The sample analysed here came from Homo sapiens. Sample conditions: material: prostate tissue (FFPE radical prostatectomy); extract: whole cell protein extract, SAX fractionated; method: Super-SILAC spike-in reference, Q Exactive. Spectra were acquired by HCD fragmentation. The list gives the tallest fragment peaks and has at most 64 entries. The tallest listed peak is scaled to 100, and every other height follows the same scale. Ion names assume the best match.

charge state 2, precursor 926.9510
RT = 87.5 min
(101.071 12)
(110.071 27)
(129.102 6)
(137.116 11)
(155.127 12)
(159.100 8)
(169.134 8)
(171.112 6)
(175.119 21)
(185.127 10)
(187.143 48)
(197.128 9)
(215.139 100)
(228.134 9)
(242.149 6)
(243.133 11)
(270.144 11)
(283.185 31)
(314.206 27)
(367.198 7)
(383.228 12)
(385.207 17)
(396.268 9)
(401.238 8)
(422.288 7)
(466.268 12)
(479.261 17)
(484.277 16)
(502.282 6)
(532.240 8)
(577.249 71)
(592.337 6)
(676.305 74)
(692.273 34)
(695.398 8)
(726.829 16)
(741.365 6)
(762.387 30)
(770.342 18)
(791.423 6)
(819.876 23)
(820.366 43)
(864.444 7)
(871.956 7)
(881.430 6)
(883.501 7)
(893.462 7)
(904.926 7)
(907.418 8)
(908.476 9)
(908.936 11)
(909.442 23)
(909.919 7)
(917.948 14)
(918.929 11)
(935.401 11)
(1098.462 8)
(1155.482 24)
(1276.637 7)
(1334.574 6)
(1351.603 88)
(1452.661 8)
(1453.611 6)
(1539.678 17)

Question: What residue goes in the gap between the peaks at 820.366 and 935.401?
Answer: The distance between the peaks is 115.035, which fits the residue mass of aspartate (D), 115.027.

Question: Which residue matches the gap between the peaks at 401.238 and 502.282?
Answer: A residue mass of 101.048, that of threonine (T), matches the observed gap of 101.044.

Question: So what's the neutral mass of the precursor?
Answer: 1851.887 Da, where the mass equals 2 times (m/z − 1.00728).

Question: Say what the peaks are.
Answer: Imm-Q 101.071; y1 175.119; a2 187.143; b2-H2O 197.128; b2 215.139; b3 314.206; b4-H2O 383.228; VSTP internal 385.207; b4 401.238; b5-H2O 484.277; b5 502.282; PVGYD internal 532.240; y4 577.249; y11^2 676.305; y5 692.273; y12^2 726.829; y13^2 770.342; y14^2 819.876; y6 820.366; p-H2O^2 917.948; y7 935.401; y8 1098.462; y9 1155.482; b12 1276.637; y11-NH3 1334.574; y11 1351.603; y12 1452.661; y13 1539.678

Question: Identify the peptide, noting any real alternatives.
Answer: TLVSTPVGYDKDNC(cam)QR
Posterior probability: 99%

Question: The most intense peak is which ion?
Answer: m/z 215.139 corresponds to b2, i.e. the first 2 residues (TL), charge 1+.

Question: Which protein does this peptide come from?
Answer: Beta-microseminoprotein (MSMB, P08118), residues 71 to 86.